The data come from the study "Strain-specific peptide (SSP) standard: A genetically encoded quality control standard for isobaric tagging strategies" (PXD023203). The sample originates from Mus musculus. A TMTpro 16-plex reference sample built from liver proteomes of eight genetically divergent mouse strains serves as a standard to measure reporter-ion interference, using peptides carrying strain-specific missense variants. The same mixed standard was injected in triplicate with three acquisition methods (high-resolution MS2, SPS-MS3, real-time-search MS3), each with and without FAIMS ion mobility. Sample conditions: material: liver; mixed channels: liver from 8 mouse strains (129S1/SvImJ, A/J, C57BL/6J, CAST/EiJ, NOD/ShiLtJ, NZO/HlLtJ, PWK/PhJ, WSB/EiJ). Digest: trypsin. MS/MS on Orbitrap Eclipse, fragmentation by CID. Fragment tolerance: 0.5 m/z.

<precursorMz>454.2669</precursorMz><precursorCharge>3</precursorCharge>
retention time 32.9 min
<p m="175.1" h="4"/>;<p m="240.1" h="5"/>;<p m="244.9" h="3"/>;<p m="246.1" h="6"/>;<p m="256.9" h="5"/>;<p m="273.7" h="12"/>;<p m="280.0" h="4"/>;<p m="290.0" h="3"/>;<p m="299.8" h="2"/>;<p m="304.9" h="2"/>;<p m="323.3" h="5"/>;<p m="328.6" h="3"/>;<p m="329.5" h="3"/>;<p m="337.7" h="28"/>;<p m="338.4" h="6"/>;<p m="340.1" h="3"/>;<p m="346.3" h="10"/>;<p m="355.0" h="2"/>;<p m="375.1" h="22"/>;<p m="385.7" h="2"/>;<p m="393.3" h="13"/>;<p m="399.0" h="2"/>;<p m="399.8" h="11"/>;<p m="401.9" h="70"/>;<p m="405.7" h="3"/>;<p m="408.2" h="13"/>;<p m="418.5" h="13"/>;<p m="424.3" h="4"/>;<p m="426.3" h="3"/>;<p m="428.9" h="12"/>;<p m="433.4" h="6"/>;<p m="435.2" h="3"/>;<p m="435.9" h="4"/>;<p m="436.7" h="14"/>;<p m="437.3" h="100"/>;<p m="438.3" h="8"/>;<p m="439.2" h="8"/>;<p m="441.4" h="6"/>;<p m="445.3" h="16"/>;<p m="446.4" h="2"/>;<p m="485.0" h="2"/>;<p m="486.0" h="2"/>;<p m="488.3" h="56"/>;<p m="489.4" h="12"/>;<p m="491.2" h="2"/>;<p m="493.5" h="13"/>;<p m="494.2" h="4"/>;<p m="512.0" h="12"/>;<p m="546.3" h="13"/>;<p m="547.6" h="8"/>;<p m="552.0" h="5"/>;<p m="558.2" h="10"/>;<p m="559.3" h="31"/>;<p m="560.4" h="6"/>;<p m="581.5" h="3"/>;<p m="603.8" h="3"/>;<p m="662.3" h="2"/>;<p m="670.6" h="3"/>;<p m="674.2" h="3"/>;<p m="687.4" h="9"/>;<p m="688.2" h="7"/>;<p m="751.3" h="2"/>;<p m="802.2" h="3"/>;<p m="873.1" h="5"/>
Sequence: (+304.21)-LQQQALEAR - 0.99
Mods: a TMTpro tag on the N-terminus
Chemical formula: C52[13C]7H102N16[15N]2O18
Calculated monoisotopic mass: 1359.7795 Da
Share of listed intensity explained: 60%
Backbone bonds with an ion: 7 of 8
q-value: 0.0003
From protein: Large ribosomal subunit protein mL64 (Gadd45gip1, Q9CR59)
Observed mass: 1359.779 Da
Identified fragments: 437.3 is b5(2+); 401.9 is b4(2+); 488.3 is y4; 559.3 is y5; 337.7 is b3(2+); 375.1 is y3; 408.2 is y7(2+); 546.3 is b2; 273.7 is b2(2+); 489.4 is y4+i; 558.2 is b7(2+); 687.4 is y6; 246.1 is y2; 560.4 is y5+i; 175.1 is y1